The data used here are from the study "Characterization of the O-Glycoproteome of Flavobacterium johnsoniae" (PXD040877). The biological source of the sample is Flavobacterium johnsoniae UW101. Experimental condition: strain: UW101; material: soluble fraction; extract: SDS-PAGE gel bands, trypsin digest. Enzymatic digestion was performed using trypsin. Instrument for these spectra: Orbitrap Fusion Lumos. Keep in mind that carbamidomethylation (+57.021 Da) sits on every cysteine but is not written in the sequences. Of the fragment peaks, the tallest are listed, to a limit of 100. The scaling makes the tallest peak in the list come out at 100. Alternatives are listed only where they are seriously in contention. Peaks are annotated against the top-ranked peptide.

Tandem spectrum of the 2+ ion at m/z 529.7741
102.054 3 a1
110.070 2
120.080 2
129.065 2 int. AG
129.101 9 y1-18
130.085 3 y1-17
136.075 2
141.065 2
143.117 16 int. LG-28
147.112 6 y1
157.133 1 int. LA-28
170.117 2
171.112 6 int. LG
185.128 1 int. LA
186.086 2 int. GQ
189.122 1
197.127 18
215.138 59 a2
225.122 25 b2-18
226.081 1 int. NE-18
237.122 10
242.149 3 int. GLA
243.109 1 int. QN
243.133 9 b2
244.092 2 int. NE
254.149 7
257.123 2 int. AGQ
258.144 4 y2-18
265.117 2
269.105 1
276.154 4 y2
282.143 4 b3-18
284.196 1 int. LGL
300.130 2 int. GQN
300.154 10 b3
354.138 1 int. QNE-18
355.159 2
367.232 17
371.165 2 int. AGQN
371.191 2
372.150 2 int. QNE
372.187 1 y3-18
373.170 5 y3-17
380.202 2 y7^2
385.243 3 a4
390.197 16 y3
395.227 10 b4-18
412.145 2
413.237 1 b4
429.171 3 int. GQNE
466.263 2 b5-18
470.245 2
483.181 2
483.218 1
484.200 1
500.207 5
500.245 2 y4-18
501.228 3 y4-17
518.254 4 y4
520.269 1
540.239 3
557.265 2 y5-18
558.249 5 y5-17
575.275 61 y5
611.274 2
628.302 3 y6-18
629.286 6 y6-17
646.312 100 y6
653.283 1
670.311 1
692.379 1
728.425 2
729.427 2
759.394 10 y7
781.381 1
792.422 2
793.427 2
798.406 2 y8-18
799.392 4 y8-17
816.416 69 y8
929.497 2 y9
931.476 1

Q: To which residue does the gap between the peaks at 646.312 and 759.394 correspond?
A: The spacing comes out at 113.082. That corresponds to leucine or isoleucine (L/I), residue mass 113.084.

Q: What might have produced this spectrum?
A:
* ELGLAGQNEK [99%]